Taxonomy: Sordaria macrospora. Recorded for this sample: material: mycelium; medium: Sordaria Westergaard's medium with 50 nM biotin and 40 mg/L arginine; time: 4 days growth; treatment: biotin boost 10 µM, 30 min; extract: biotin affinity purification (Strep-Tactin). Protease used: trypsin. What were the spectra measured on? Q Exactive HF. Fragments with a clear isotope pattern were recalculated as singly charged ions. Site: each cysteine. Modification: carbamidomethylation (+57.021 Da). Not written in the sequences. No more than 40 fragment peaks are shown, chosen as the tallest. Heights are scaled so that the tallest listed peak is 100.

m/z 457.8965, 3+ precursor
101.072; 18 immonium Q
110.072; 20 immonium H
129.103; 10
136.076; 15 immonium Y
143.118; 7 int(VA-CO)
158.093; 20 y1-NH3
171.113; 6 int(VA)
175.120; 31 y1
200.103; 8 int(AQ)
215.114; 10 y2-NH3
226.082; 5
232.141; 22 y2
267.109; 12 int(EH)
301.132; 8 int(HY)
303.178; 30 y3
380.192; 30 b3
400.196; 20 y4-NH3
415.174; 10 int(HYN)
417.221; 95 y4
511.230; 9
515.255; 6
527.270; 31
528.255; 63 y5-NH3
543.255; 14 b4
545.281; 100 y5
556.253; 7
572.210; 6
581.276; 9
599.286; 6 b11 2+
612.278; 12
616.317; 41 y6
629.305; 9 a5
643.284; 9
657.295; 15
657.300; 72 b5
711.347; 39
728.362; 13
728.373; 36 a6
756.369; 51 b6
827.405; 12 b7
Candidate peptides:
1. IEHYNVAQNAGR	99%
Elemental formula: C58H90N20O19
Theoretical neutral mass: 1370.6691 Da
Intensity explained: 82%
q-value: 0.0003
Species: Sordaria macrospora
Precursor neutral mass: 1370.668 Da
Stretches of unproven order: I1-H3